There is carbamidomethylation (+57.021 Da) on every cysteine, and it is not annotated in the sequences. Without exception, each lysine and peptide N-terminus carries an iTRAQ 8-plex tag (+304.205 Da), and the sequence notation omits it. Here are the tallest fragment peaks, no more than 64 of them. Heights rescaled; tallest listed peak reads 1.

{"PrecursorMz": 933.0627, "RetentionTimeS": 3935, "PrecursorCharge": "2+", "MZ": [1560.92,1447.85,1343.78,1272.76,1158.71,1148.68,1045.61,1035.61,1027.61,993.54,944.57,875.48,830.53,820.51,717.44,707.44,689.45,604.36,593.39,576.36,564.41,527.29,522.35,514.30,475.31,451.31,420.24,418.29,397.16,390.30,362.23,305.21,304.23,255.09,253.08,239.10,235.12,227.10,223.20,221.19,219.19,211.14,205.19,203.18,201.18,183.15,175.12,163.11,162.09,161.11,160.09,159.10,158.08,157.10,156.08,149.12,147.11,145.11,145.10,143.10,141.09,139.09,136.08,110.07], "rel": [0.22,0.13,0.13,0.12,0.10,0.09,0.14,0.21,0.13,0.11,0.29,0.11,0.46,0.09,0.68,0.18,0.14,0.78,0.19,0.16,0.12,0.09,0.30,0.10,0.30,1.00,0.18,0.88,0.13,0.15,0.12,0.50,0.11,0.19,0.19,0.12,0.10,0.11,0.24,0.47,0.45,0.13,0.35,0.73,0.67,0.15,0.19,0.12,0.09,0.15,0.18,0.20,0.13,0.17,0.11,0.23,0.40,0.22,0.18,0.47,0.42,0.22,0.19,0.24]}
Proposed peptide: LGELINTLNAAK
Match confidence: 0.99
Molecular formula: C69[13C]14H145N21[15N]2O24; Calculated mass: 1864.1243 Da; Precursor error: -7.2 ppm; Intensity explained: 41%; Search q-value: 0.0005; Precursor neutral mass: 1864.111 Da; Residues the ladder does not order: none
Fragment matches: a1 = 390.30, b1 = 418.29, y1 = 451.31, b2 = 475.31, y2 = 522.35, a3 = 576.36, y3 = 593.39, b3 = 604.36, a4 = 689.45, y4 = 707.44, b4 = 717.44, y5 = 820.51, b5 = 830.53, b6 = 944.57, b7-H2O = 1027.61, y7 = 1035.61, b7 = 1045.61, y8 = 1148.68, b8 = 1158.71, b9 = 1272.76, b10 = 1343.78, y11 = 1447.85

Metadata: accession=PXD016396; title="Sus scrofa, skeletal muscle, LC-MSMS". The sample derives from Sus scrofa domesticus. Proteins were digested with trypsin. These are HCD spectra acquired on Orbitrap Fusion.